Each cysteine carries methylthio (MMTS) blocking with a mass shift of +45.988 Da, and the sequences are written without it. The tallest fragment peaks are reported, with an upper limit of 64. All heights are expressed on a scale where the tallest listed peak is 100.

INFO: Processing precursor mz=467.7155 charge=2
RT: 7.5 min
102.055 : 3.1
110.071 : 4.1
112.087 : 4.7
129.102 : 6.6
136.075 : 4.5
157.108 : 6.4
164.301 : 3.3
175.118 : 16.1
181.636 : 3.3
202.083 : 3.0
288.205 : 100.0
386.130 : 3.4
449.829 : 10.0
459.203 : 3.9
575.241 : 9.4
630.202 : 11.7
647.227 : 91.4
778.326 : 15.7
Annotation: 102.055 = immonium E, 112.087 = immonium R-NH3, 157.108 = y1-H2O, 175.118 = y1, 288.205 = y2, 386.130 = b3-NH3, 459.203 = precursor-NH3^2+, 630.202 = b5-NH3, 647.227 = b5, 778.326 = y6
Proposed sequence: RPCEDLR (confidence 95%)
Molecular formula: C36H63N13O12S2
Theoretical neutral mass: 933.4161 Da
Intensity explained: 85%
Cleavages seen: 3 of 6
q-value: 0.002
Organism: Homo sapiens

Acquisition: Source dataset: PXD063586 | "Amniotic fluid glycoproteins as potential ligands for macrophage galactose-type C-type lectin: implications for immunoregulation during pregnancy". Taxon: Homo sapiens. Sample conditions: material: amniotic fluid. The peptides come from proteins digested with trypsin. What were the spectra measured on? Orbitrap Exploris 480.